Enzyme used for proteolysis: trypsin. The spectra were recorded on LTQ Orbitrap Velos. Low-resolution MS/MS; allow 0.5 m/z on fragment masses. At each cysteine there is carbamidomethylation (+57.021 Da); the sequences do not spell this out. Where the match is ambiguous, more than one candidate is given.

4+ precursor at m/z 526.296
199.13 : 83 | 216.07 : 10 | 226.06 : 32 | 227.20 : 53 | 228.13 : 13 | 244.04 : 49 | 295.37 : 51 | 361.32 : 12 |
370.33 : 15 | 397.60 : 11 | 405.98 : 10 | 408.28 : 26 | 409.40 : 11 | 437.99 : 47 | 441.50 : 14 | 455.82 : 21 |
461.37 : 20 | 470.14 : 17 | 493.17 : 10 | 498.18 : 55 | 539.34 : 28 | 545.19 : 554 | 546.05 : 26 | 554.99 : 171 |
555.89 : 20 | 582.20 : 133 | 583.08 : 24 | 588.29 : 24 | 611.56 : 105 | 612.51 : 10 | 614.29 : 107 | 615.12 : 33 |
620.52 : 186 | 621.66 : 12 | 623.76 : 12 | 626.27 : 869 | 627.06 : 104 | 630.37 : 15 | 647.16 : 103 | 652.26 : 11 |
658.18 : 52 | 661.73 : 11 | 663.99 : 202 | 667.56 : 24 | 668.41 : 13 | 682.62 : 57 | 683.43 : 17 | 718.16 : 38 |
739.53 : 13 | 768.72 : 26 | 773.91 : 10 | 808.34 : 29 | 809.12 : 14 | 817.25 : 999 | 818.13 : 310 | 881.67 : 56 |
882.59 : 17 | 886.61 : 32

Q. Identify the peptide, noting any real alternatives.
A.
#1 IINEPTAAAIAYGLDKKGTR (prob. 99%)

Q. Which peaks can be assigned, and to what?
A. y5++ (295.37), y8++ +GLD (437.99), y10++ +AY (554.99), y11++ +I (611.56), y12++ +A (647.16), y13++ +A (682.62), y14++ +A (718.16), y15++ +T (768.72), y16++ +P (817.25), y16+++ (545.19), y18+++ +NE (626.27), y19+++ +I (663.99), b2+ +II (227.20), y17-H2O+++ (582.20), a2+ (199.13)